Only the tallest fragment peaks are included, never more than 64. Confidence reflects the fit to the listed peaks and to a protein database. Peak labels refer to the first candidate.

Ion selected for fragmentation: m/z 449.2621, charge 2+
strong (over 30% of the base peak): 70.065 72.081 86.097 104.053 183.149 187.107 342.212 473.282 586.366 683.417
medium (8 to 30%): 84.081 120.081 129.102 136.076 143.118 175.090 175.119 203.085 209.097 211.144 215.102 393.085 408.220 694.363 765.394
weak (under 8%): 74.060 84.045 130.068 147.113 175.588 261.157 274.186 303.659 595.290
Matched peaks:
y(1) +R	175.119
y(2) +V	274.186
y(4) +AQ	473.282
y(5) +L	586.366
y(6) +P	683.417
y(6) 2+	342.212
b(2) +DV	215.102
a(2)	187.107
int(PL-CO)	183.149
int(PL)	211.144
imm P	70.065
imm V	72.081
imm Q-NH3	84.045
imm L/I	86.097
Proposed peptides:
- DVPLAQVR (prob. 0.99)
Mods: none | Molecular formula: C39H68N12O12 | Precursor error: +1.9 ppm | Share of listed intensity explained: 72% | Cleavages seen: 5 of 7

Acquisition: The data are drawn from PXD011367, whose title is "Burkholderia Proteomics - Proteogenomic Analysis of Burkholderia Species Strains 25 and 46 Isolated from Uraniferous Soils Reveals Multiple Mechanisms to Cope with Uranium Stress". The biological source of the sample is Burkholderia sp. H5.7(2011). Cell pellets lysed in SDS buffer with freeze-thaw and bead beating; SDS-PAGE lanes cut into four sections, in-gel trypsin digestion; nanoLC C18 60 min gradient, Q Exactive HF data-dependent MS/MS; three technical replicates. Recorded for this sample: strain: SRS-46; genome: SAMN08567954; material: cells; treatment: untreated (no uranium); dose: 0 µM uranium; time: 1 day; medium: 4 M medium with 0.04% yeast extract. Protease used: trypsin.